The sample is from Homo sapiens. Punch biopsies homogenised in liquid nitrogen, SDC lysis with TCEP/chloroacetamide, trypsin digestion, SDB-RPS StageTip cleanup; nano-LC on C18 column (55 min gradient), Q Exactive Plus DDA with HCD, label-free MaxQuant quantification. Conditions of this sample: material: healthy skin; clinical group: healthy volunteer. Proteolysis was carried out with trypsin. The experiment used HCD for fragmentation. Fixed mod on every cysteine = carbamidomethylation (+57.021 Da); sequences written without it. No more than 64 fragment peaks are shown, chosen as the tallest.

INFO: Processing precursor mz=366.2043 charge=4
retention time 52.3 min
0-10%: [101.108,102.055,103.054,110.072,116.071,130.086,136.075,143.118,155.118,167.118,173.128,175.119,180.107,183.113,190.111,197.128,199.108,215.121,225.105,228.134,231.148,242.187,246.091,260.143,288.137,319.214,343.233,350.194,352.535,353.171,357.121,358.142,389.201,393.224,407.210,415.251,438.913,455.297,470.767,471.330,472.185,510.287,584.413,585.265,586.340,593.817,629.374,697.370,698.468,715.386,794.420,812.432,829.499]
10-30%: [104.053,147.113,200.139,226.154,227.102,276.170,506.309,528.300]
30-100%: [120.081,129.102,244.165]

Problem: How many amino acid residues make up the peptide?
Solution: A total of 12 residues.

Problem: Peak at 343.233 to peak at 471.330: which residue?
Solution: That is a gap of 128.097, so it matches lysine (K) (residue mass 128.095).

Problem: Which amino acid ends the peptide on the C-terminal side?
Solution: Lysine (K).

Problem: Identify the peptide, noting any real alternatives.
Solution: FKMPEMNIKVPK
Conf.: confident, 99%
Also possible: none found

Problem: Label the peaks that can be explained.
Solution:
101.108  Imm-K
102.055  Imm-E
104.053  Imm-M
120.081  Imm-F
129.102  y1-H2O
130.086  y1-NH3
147.113  y1
197.128  int. VP
199.108  int. PE-CO
200.139  int. NI-CO
226.154  y2-H2O
227.102  int. PE
228.134  int. NI
242.187  int. IK
244.165  y2
246.091  int. MN
260.143  int. KM
276.170  b2
343.233  y3
352.535  y9^3
358.142  int. MPE
389.201  b3-H2O
407.210  b3
415.251  y7^2
438.913  y11^3
455.297  int. NIKV
470.767  y8-H2O^2
471.330  y4
472.185  int. PEMN
528.300  y9^2
584.413  y5
593.817  y10^2
829.499  y7

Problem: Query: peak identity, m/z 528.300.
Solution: That peak, m/z 528.300, is y9^2: the last 9 residues (PEMNIKVPK), charge 2+.

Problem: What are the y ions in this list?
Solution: y1, y2, y3, y4, y5, y7, y9, y10 and y11.